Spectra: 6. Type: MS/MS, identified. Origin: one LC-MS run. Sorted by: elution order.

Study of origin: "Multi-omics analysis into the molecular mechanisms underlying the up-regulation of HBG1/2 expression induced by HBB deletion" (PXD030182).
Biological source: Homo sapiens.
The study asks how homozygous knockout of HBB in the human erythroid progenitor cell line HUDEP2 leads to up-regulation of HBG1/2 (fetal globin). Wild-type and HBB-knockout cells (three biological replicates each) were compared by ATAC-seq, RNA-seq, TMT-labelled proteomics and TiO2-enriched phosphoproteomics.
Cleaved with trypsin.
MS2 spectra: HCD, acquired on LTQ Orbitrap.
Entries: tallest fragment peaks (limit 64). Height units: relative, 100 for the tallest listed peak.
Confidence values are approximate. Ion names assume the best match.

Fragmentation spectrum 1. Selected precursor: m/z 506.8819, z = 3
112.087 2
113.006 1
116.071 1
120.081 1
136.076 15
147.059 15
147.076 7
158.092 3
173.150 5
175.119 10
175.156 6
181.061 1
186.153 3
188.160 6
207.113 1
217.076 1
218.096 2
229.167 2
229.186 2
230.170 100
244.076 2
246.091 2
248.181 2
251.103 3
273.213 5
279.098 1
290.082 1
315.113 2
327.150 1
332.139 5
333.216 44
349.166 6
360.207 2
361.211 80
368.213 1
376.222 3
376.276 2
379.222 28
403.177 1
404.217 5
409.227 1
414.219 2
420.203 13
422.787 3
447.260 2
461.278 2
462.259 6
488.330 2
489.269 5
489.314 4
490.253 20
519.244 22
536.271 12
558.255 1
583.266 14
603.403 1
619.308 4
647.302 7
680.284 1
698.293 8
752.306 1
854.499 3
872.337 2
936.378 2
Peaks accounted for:
175.119: y1 +R
349.166: y2 +C[+71.0371]
420.203: y3 +A
583.266: y4 +Y
698.293: y5 +D
872.337: y6 +C[+71.0371]
404.217: b1 +[+229.1629]-C[+71.0371]
519.244: b2 +D
647.302: b3 +Q
936.378: b5 +C[+71.0371]D
158.092: y1-NH3
332.139: y2-NH3
403.177: y3-NH3
680.284: y5-H2O
376.222: a1
619.308: a3
112.087: R-NH3 immonium
136.076: Y immonium
230.170: whole tag
Sequence: [+229.1629]-C[+71.0371]DQC[+71.0371]DYAC[+71.0371]R
Confidence: probable, 90%
Taxon: Homo sapiens
Neutral mass: 1517.624 Da

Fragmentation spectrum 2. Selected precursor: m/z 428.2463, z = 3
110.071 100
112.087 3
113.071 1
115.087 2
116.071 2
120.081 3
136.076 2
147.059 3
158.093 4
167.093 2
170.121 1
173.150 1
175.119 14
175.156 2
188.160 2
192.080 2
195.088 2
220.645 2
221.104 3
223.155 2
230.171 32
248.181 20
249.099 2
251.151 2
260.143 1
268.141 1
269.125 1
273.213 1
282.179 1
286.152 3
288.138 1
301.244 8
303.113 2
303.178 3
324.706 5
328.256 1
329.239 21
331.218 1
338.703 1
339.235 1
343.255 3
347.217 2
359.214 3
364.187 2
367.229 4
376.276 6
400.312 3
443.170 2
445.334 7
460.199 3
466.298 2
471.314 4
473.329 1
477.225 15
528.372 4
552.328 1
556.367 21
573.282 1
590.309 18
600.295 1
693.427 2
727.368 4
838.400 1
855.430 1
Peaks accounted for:
175.119: y1 +R
303.178: y2 +Q
477.225: y3 +C[+71.0371]
590.309: y4 +L
727.368: y5 +H
364.187: y5²⁺
855.430: y6 +Q
329.239: b1 +[+229.1629]-V
556.367: b3 +VQ
693.427: b4 +H
347.217: b4²⁺
158.093: y1-NH3
286.152: y2-NH3
460.199: y3-NH3
573.282: y4-NH3
838.400: y6-NH3
338.703: b4-NH3²⁺
301.244: a1
400.312: a2
528.372: a3
223.155: int HL-CO
251.151: int HL
260.143: int LC[+71.0371]-CO
288.138: int LC[+71.0371]
303.113: int C[+71.0371]Q
110.071: H immonium
112.087: R-NH3 immonium
230.171: whole tag
Sequence: [+229.1629]-VVQHLC[+71.0371]QR
Confidence: probable, 90%
Taxon: Homo sapiens
Neutral mass: 1281.717 Da

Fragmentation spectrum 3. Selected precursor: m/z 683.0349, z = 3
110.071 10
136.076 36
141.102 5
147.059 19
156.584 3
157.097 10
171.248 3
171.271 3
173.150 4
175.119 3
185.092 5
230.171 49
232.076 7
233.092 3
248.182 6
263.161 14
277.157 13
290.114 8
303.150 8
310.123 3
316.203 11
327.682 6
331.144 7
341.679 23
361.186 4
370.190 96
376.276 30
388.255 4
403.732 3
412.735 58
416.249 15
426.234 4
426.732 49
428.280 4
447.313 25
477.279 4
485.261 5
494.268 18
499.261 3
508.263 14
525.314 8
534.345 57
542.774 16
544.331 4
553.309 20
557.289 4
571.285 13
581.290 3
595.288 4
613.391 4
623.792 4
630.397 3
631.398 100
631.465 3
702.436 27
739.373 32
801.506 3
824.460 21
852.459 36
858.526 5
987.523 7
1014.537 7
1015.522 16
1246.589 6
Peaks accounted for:
376.276: y1 +K[+229.1629]
447.313: y2 +A
534.345: y3 +S
631.398: y4 +P
316.203: y4²⁺
702.436: y5 +A
801.506: y6 +V
858.526: y7 +G
416.249: b1 +[+229.1629]-W
553.309: b2 +H
277.157: b2²⁺
341.679: b3²⁺ +E
739.373: b4 +G
370.190: b4²⁺
852.459: b5 +L
426.732: b5²⁺
1015.522: b6 +Y
508.263: b6²⁺
595.288: b7²⁺ +C[+71.0371]
1246.589: b8 +G
623.792: b8²⁺
613.391: y4-H2O
361.186: b4-H2O²⁺
499.261: b6-H2O²⁺
388.255: a1
525.314: a2
824.460: a5
987.523: a6
157.097: int GV
185.092: int PS
232.076: int C[+71.0371]G
331.144: int C[+71.0371]GV
110.071: H immonium
136.076: Y immonium
230.171: whole tag
Sequence: [+229.1629]-WHEGLYC[+71.0371]GVAPSAK[+229.1629]
Confidence: probable, 90%
Taxon: Homo sapiens
Neutral mass: 2046.083 Da

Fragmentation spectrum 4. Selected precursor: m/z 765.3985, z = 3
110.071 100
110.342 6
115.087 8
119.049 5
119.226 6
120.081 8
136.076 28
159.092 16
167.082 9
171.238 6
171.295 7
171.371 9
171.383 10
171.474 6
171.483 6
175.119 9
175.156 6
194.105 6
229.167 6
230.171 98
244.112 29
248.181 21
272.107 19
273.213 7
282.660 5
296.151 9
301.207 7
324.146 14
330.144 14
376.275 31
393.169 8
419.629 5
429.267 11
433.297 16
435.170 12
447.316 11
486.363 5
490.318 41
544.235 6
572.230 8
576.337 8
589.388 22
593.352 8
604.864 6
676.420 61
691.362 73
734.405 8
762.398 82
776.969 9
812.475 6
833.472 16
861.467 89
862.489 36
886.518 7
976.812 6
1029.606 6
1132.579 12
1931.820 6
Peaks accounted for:
376.275: y1 +K[+229.1629]
433.297: y2 +G
490.318: y3 +G
589.388: y4 +V
676.420: y5 +S
862.489: y6 +W
301.207: b1 +[+229.1629]-A
429.267: b3 +GA
576.337: b4 +F
691.362: b5 +D
762.398: b6 +A
861.467: b7 +V
273.213: a1
734.405: a6
833.472: a7
244.112: int PC[+71.0371]-CO
272.107: int PC[+71.0371]
296.151: int HW-CO
324.146: int HW
435.170: int PC[+71.0371]Y
572.230: int PC[+71.0371]YH
110.071: H immonium
120.081: F immonium
136.076: Y immonium
159.092: W immonium
230.171: whole tag
Sequence: [+229.1629]-AGAFDAVPC[+71.0371]YHWSVGGK[+229.1629]
Confidence: probable, 90%
Taxon: Homo sapiens
Neutral mass: 2293.174 Da

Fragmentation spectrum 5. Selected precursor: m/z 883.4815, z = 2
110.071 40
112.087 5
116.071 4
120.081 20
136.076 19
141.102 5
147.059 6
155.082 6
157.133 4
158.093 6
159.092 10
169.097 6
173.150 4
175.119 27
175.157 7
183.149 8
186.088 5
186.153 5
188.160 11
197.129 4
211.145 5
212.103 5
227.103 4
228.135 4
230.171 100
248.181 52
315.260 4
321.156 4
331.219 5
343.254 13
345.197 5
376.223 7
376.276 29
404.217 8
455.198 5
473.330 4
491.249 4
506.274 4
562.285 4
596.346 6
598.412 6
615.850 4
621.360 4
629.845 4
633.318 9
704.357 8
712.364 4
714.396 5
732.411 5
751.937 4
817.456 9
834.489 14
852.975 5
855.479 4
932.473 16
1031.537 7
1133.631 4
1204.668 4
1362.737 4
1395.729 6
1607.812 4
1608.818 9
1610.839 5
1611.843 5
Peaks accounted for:
175.119: y1 +R
834.489: y7
1133.631: y10 +ALD
1204.668: y11 +A
1362.737: y13 +SA
404.217: b1 +[+229.1629]-C[+71.0371]
491.249: b2 +S
562.285: b3 +A
633.318: b4 +A
704.357: b5 +A
932.473: b7 +LD
1031.537: b8 +V
158.093: y1-NH3
321.156: y2-NH3
629.845: y12-NH3²⁺
376.223: a1
112.087: R-NH3 immonium
136.076: Y immonium
230.171: whole tag
Sequence: [+229.1629]-C[+71.0371]SAAALDVLANVYR
Confidence: probable, 90%
Taxon: Homo sapiens
Neutral mass: 1764.948 Da

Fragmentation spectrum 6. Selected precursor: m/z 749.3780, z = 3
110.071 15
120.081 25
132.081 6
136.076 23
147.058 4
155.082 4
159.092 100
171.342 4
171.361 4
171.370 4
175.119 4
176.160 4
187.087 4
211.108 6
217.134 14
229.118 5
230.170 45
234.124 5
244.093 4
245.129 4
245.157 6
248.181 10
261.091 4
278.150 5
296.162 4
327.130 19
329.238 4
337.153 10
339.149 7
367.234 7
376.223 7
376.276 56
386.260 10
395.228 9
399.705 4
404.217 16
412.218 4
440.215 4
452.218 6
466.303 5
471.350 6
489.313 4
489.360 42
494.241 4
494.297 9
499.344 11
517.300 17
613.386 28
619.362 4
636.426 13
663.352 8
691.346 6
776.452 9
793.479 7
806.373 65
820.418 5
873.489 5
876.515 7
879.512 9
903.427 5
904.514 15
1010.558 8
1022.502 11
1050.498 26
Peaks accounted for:
376.276: y1 +K[+229.1629]
489.360: y2 +I
636.426: y3 +F
879.512: y5 +EN
1010.558: y6 +M
404.217: b1 +[+229.1629]-C[+71.0371]
517.300: b2 +I
691.346: b3 +C[+71.0371]
806.373: b4 +D
903.427: b5 +P
1050.498: b6 +F
471.350: y2-H2O
376.223: a1
663.352: a3
1022.502: a6
217.134: int PF-CO
244.093: int EN
245.129: int PF
261.091: int ME
120.081: F immonium
159.092: W immonium
230.170: whole tag
Sequence: [+229.1629]-C[+71.0371]IC[+71.0371]DPFWMENFIK[+229.1629]
Confidence: probable, 90%
Taxon: Homo sapiens
Neutral mass: 2245.112 Da